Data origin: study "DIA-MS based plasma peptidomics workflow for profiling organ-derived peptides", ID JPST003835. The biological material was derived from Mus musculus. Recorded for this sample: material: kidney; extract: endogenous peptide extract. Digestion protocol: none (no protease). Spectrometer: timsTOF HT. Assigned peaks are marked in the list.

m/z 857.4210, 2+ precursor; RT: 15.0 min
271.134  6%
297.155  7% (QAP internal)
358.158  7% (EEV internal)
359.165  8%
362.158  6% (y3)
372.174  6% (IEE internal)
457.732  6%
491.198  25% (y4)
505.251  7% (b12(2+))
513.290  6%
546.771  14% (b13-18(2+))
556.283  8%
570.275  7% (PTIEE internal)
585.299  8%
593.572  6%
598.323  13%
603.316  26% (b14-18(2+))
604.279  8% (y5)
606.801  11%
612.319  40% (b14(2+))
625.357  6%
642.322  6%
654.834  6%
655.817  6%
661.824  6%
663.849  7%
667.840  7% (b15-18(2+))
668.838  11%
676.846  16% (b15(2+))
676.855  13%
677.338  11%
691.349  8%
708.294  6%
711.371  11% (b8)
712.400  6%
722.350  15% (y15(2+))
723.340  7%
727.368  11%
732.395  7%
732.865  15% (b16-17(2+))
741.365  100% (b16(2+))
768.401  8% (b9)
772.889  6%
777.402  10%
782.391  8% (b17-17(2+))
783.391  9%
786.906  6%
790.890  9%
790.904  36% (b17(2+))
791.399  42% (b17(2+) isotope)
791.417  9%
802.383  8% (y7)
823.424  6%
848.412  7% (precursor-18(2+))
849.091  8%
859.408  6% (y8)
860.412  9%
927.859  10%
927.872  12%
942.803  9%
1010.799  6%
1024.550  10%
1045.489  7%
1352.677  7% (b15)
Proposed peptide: AQAPKGASGSGPTIEEVD, probability 99%
Modifications: none | Precursor mass error: +3.3 ppm | Explained intensity: 58% | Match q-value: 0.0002 | Precursor neutral mass: 1712.827 Da